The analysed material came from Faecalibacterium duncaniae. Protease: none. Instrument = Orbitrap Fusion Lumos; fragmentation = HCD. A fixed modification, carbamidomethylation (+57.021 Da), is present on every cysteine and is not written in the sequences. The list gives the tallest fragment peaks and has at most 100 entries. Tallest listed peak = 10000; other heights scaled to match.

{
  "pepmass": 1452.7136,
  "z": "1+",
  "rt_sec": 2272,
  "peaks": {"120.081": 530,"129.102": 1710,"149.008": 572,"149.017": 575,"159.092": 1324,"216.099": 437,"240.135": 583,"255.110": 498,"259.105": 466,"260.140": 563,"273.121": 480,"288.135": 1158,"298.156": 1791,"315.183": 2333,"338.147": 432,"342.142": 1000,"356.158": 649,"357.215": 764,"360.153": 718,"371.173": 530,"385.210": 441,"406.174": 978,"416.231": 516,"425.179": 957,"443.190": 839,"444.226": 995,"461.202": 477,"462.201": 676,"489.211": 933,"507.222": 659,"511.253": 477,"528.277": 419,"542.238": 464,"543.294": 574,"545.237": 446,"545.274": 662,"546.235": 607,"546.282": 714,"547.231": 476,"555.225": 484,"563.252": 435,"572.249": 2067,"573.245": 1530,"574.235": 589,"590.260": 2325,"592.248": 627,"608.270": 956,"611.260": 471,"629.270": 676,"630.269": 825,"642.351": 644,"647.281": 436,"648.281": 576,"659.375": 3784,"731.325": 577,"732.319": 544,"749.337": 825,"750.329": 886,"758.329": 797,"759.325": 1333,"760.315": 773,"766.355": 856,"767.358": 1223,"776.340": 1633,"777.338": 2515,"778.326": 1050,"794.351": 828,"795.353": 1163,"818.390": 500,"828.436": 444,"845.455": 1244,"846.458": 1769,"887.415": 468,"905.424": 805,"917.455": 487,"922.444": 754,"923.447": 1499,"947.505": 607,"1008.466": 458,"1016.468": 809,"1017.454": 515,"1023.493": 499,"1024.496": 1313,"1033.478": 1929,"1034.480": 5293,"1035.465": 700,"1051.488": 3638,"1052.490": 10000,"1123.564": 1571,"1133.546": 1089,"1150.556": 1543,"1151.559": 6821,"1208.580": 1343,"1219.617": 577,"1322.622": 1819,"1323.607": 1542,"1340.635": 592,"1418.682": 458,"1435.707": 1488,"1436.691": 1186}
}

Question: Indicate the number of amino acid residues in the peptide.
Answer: A total of 13 residues.

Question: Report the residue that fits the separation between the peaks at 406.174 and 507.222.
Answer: The separation is 101.048, consistent with threonine (T) at residue mass 101.048.

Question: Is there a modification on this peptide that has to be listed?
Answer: No, there is none to report.

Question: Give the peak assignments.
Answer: y6 at 659.38, b9 at 1051.49, b6-H2O at 590.26, b9-H2O at 1033.48, b7-H2O at 776.34, b10 at 1150.56, imm. W at 159.09, y7 at 845.46, int. WKE at 444.23, b4 at 406.17, b6 at 608.27, a7 at 766.36, b7 at 794.35, b8-NH3 at 905.42, int. KEV at 357.22, b8 at 922.44, int. SGNT at 360.15, int. TWKE at 545.27, b5 at 507.22, y6-NH3 at 642.35, int. WKEV at 543.29, imm. F at 120.08, int. TWK at 416.23, a9 at 1023.49, int. GNT-H2O at 255.11, int. GNT at 273.12, int. SGN at 259.11, y7-NH3 at 828.44

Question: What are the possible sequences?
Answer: FSGNTTWKEVGNI, secure, 99%

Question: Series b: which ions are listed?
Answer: b4, b5, b6, b7, b8, b9 and b10.